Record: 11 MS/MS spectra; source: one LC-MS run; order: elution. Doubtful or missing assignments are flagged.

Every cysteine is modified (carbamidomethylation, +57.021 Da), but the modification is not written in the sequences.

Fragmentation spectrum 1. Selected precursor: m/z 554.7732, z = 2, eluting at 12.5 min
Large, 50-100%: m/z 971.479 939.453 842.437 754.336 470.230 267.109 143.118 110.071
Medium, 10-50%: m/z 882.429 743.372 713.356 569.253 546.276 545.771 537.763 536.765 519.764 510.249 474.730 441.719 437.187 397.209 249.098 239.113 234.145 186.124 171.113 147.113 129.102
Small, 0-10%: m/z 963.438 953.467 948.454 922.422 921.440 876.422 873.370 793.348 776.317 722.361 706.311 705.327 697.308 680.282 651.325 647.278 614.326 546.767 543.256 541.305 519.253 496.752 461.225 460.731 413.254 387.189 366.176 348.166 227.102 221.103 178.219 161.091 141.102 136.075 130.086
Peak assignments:
mz,ion
842.437,y(8)
971.479,y(9)
110.071,immonium H
267.109,b(2)
474.730,b(8)(2+)
510.249,b(9)(2+)
239.113,a(2)
743.372,y(7)
545.771,p-18(2+)
249.098,b(2)-18
953.467,y(9)-18
948.454,b(8)
722.361,b(6)
348.166,b(3)-18
651.325,b(5)
366.176,b(3)
387.189,y(4)
161.091,y(2)
614.326,y(6)
705.327,b(6)-17
Candidates, best first:
1. HEVERAPEAA: 0.99
Formula: C46H73N15O17
Mass error: +0.9 ppm
Measured neutral mass: 1107.532 Da

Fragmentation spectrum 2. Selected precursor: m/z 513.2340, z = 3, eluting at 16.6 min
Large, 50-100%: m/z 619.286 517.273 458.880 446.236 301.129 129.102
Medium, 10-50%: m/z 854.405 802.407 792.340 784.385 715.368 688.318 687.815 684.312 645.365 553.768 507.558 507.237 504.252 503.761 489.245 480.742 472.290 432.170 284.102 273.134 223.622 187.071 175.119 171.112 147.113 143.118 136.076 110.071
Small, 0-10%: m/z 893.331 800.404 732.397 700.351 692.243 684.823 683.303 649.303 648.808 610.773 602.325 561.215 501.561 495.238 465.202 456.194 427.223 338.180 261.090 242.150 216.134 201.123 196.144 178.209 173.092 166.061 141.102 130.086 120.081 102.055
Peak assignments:
mz,ion
489.245,y(9)(2+)
175.119,y(1)
507.237,p-17(3+)
102.055,immonium E
Candidates, best first:
1. WMELDSEEALGTR at M+1: 0.60
2. GSPDVSASSDEPYAR: 0.10
Different peptides fit this precursor.
Measured neutral mass: 1536.680 Da (M+1 peak)

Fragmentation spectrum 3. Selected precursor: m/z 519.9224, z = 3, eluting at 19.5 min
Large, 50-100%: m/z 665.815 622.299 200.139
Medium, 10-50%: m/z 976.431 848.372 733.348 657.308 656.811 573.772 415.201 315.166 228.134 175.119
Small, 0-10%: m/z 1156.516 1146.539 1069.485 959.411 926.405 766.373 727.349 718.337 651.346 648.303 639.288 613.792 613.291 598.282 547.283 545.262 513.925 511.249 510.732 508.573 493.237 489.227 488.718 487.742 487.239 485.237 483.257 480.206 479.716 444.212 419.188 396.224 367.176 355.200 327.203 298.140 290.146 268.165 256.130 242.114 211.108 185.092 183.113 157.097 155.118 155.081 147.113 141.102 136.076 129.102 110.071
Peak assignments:
mz,ion
665.815,y(12)(2+)
622.299,y(11)(2+)
200.139,a(2)
228.134,b(2)
573.772,y(10)(2+)
848.372,y(7)
733.348,y(6)
976.431,y(8)
415.201,y(11)(3+)
175.119,y(1)
657.308,y(12)-17(2+)
656.811,y(12)-18(2+)
315.166,b(3)
1146.539,y(10)
511.249,int. PGLQN[Deamidated]
290.146,y(2)
545.262,y(9)(2+)
613.792,y(11)-17(2+)
613.291,y(11)-18(2+)
242.114,int. SPG
211.108,b(2)-17
155.081,int. PG
547.283,y(4)
488.718,y(8)(2+)
480.206,y(8)-17(2+)
367.176,y(6)(2+)
959.411,y(8)-17
157.097,int. SP-28
268.165,int. PGL
419.188,y(3)
185.092,int. SP
298.140,b(3)-17
355.200,int. ISPG
396.224,int. PGLQ
444.212,y(12)(3+)
489.227,y(8)(2+) M+1
479.716,y(8)-18(2+)
Candidates, best first:
1. NISPGLQN[Deamidated]GEKEDR: 0.99
Formula: C63H104N20O26
Mass error: +1.5 ppm
Measured neutral mass: 1556.745 Da

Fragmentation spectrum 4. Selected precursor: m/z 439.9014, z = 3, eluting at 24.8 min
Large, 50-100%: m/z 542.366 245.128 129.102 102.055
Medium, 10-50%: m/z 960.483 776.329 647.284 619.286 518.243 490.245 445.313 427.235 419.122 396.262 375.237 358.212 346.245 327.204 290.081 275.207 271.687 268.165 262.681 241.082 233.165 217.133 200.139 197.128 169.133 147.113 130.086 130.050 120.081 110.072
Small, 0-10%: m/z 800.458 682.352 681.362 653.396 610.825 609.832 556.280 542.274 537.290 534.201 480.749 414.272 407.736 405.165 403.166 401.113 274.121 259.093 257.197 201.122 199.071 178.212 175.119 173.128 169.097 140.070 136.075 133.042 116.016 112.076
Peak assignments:
mz,ion
542.366,y(5)
129.102,y(1)-18
102.055,immonium E
245.128,b(2)
271.687,y(5)(2+)
346.245,y(3)
518.243,b(4)
358.212,b(3)
647.284,b(5)
200.139,int. AK
217.133,a(2)
445.313,y(4)
169.133,int. PV-28
147.113,y(1)
120.081,immonium F
268.165,int. PVA
776.329,b(6)
275.207,y(2)
396.262,int. PVAK
197.128,int. PV
490.245,a(4)
130.086,y(1)-17
290.081,int. CE
419.122,int. CEE
960.483,y(8)
327.204,y(6)-18(2+)
619.286,a(5)
241.082,int. EE-18
653.396,y(6)-18
403.166,int. ICE
480.749,y(8)(2+)
259.093,int. EE
274.121,int. IC
257.197,y(2)-18
401.113,int. CEE-18
133.042,immonium C(cam)
800.458,y(7)
610.825,y(10)(2+)
537.290,y(9)(2+)
Candidates, best first:
1. PFICEEPVAKK: 0.99
Formula: C60H96N14O17S
Mass error: +1.9 ppm
Measured neutral mass: 1316.682 Da

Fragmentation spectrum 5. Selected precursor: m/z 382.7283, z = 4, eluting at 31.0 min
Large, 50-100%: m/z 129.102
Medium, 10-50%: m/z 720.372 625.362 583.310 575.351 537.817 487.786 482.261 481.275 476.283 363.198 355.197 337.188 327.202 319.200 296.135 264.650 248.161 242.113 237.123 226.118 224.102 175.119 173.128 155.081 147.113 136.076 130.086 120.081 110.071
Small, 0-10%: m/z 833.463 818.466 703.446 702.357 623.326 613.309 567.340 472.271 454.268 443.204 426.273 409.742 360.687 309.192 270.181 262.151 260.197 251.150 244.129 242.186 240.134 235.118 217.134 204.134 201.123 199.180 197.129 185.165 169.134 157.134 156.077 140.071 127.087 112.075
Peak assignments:
mz,ion
129.102,y(1)-18
355.197,b(4)
110.071,immonium H
147.113,y(1)
242.113,b(3)
136.076,immonium Y
130.086,y(1)-17
327.202,a(4)
481.275,y(8)(2+)
248.161,y(2)
482.261,y(4)
319.200,y(3)
337.188,b(4)-18
720.372,y(6)
583.310,y(5)
155.081,b(2)
224.102,b(3)-18
537.817,y(9)(2+)
833.463,y(7)
454.268,b(5)
702.357,y(6)-18
472.271,y(8)-18(2+)
426.273,a(5)
127.087,a(2)
360.687,y(6)(2+)
Candidates, best first:
1. PGSLVLKIHTYATK: 0.99
Formula: C71H118N18O19
Mass error: +1.3 ppm
Measured neutral mass: 1526.884 Da

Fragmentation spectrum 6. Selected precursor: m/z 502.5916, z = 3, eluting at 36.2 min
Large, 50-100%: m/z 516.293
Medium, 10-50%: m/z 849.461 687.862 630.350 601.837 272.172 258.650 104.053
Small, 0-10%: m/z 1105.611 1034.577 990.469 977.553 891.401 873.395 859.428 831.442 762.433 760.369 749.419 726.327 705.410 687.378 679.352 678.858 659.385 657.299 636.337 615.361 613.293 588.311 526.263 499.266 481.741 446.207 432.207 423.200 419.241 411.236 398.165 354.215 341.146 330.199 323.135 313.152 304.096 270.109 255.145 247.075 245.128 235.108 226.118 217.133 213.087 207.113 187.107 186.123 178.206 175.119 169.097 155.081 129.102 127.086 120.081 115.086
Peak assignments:
mz,ion
516.293,y(4)
687.862,y(13)(2+)
104.053,immonium M
258.650,y(4)(2+)
849.461,y(7)
630.350,y(12)(2+)
601.837,y(11)(2+)
272.172,y(2)
255.145,y(2)-17
120.081,immonium F
615.361,y(5)
891.401,b(9)
679.352,y(13)-17(2+)
419.241,y(3)
1034.577,y(9)
762.433,y(6)
341.146,int. N[Deamidated]GPA
217.133,int. PF-28
186.123,int. GK
873.395,b(9)-18
678.858,y(13)-18(2+)
354.215,int. PAGK
247.075,b(2)
235.108,int. SF
175.119,y(1)
977.553,y(8)
657.299,b(7)
207.113,int. SF-28
304.096,b(3)
245.128,int. PF
990.469,b(10)
226.118,int. GPA
726.327,b(8)-18
155.081,int. GP
169.097,int. PA
588.311,int. PAGKSF
270.109,int. N[Deamidated]GP
499.266,y(4)-17
1105.611,y(10)
446.207,b(9)(2+)
127.086,int. GP-28
Candidates, best first:
1. MN[Deamidated]GPAGKSFVPFPR: 0.99
Formula: C69H104N18O18S
Mass error: +2.2 ppm
Measured neutral mass: 1504.753 Da

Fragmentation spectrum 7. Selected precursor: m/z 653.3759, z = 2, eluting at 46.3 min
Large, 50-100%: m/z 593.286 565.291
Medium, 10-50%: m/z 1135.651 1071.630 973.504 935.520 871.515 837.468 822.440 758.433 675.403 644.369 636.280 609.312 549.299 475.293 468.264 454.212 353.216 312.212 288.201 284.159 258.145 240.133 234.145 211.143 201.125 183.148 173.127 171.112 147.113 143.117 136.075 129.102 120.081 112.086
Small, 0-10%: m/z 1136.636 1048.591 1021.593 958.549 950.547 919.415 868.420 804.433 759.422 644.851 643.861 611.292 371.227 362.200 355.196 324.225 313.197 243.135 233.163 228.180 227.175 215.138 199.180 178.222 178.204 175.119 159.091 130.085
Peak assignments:
mz,ion
822.440,y(7)
935.520,y(8)
129.102,y(1)-18
147.113,y(1)
675.403,y(6)
234.145,y(2)
258.145,b(3)
171.112,b(2)
1135.651,y(10)
475.293,y(4)
644.369,p-18(2+)
143.117,a(2)
240.133,b(3)-18
758.433,y(7)-64
871.515,y(8)-64
1071.630,y(10)-64
468.264,y(8)(2+)
353.216,b(4)-18
130.085,y(1)-17
804.433,y(7)-18
1048.591,y(9)
644.851,p-17(2+)
362.200,y(3)
371.227,b(4)
Candidates, best first:
1. VASLIM[Oxidation]TVLQSK: 0.99
Formula: C57H104N14O18S
Mass error: -0.1 ppm
Measured neutral mass: 1304.737 Da

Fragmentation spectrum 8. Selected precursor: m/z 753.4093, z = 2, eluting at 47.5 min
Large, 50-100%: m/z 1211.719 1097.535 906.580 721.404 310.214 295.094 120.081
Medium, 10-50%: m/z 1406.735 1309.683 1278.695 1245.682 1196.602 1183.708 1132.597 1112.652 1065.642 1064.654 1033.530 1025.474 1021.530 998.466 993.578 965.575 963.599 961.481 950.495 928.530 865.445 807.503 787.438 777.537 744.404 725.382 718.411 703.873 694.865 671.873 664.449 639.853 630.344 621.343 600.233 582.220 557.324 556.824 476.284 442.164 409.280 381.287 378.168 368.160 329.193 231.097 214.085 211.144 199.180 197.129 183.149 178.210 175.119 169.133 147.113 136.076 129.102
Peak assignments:
mz,ion
295.094,y(2)
721.404,p-64(2+)
120.081,immonium F
1211.719,b(11)
310.214,b(3)
906.580,b(8)
1097.535,y(9)
671.873,y(12)-64(2+)
1309.683,y(11)
703.873,y(12)(2+)
197.129,b(2)
1196.602,y(10)
1064.654,b(10)
211.144,int. PL
442.164,y(3)
183.149,int. PL-28
409.280,b(4)
169.133,a(2)
998.466,y(8)
231.097,y(2)-64
1245.682,y(11)-64
381.287,a(4)
1132.597,y(10)-64
1183.708,a(11)
694.865,y(12)-18(2+)
1033.530,y(9)-64
664.449,b(6)
744.404,p-18(2+)
582.220,y(5)-18
378.168,y(3)-64
1065.642,b(10) M+1
963.599,b(9)
1406.735,y(12)
777.537,b(7)
600.233,y(5)
Candidates, best first:
1. VPLVVRLEGTFM[Oxidation]E: 0.99
Formula: C68H112N16O20S
Mass error: +5.4 ppm
Measured neutral mass: 1504.804 Da

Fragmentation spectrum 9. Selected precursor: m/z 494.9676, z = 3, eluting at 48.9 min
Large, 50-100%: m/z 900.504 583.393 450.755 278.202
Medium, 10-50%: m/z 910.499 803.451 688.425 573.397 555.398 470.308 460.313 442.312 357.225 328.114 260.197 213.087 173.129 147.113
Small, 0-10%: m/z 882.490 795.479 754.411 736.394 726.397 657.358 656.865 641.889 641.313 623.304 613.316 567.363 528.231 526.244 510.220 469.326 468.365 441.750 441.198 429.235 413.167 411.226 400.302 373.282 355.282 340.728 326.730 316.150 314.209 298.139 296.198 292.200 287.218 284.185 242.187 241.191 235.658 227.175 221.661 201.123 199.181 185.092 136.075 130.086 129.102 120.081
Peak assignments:
mz,ion
583.393,b(5)
450.755,y(8)(2+)
900.504,y(8)
470.308,b(4)
803.451,y(7)
555.398,a(5)
460.313,y(4)
688.425,y(6)
357.225,b(3)
328.114,int. PDD
213.087,int. PD
910.499,b(8)
573.397,y(5)
147.113,y(1)
442.312,a(4)
260.197,y(2)
173.129,a(2)
201.123,b(2)
129.102,y(1)-18
641.313,int. PDDLSL
441.750,y(8)-18(2+)
130.086,y(1)-17
373.282,y(3)
882.490,y(8)-18
441.198,int. IPDD
528.231,int. PDDLS
185.092,int. PD-28
795.479,b(7)
235.658,b(4)(2+)
641.889,y(11)(2+)
199.181,int. LI-28
340.728,b(6)(2+)
292.200,b(5)(2+)
314.209,int. LSL
296.198,int. LSL-18
298.139,int. DLS-18
429.235,int. DLSL
227.175,int. LI
242.187,y(2)-18
316.150,int. DLS
Candidates, best first:
1. SLRLIPDDLSLLK: 0.99
Formula: C67H119N17O20
Mass error: -0.5 ppm
Measured neutral mass: 1481.881 Da

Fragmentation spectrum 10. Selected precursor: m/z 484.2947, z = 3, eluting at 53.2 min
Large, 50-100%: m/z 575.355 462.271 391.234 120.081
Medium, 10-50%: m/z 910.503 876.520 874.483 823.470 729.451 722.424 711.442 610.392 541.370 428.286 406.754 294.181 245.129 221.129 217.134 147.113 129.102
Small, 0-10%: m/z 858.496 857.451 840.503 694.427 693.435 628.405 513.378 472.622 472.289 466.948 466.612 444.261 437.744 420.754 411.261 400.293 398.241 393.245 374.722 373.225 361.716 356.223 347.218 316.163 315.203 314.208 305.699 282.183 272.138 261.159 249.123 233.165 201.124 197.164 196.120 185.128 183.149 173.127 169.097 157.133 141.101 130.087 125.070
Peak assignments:
mz,ion
391.234,y(3)
462.271,y(4)
120.081,immonium F
575.355,y(5)
722.424,y(6)
428.286,b(4)
711.442,b(7)-18
541.370,b(5)
129.102,y(1)-18
729.451,b(7)
147.113,y(1)
610.392,b(6)-18
823.470,y(7)
876.520,b(8)
910.503,y(8)
294.181,y(2)
221.129,int. TF-28
245.129,int. PF
217.134,int. PF-28
400.293,a(4)
233.165,int. FL-28
513.378,a(5)
628.405,b(6)
201.124,int. SI
373.225,y(3)-18
282.183,int. LAP
261.159,int. FL
130.087,y(1)-17
361.716,y(6)(2+)
173.127,int. SI-28
169.097,int. AP
444.261,y(4)-18
249.123,int. TF
141.101,int. AP-28
356.223,b(7)-18(2+)
305.699,b(6)-18(2+)
314.208,int. SIL
185.128,int. LA
411.261,b(4)-17
316.163,int. APF
196.120,y(3)(2+)
157.133,int. LA-28
315.203,b(3)
Candidates, best first:
1. KVSILSTFLAPFK: 0.99
Formula: C71H115N15O17
Mass error: +1.9 ppm
Measured neutral mass: 1449.862 Da

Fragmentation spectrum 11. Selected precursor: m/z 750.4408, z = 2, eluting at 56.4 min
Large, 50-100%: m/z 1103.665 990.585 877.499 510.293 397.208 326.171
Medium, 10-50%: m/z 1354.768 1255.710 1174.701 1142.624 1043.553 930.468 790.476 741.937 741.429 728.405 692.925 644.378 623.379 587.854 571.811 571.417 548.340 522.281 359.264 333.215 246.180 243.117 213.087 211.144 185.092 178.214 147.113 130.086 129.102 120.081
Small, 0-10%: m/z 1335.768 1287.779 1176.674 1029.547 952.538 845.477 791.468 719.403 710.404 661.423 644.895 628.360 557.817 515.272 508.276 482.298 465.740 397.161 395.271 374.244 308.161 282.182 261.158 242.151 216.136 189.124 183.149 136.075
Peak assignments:
mz,ion
397.208,b(4)
990.585,y(9)
877.499,y(8)
326.171,b(3)
1103.665,y(10)
510.293,b(5)
147.113,y(1)
692.925,y(13)(2+)
1174.701,y(11)
129.102,y(1)-18
246.180,y(2)
623.379,b(6)
213.087,b(2)
790.476,y(7)
741.429,p-18(2+)
587.854,y(11)(2+)
211.144,int. PL
333.215,y(3)
548.340,y(5)
130.086,y(1)-17
185.092,a(2)
791.468,y(7) M+1
661.423,y(6)
183.149,int. PL-28
482.298,a(5)
395.271,int. PLAI
308.161,b(3)-18
710.404,b(7)
1287.779,y(12)
282.182,int. PLA
952.538,b(9)
216.136,int. SK
Candidates, best first:
1. DPLAILSEISKSVK: 0.99
Formula: C67H118N16O22
Mass error: +4.3 ppm
Measured neutral mass: 1498.867 Da

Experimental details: Synthetic tryptic peptide pools, 1 h LC gradient, Orbitrap Fusion Lumos, DDA with HCD, ion trap CID, ETD fragmentation methods. Experimental condition: run type: standard; material: synthetic tryptic peptide pool. How were the ions fragmented? By HCD. Origin: chemical peptide synthesis.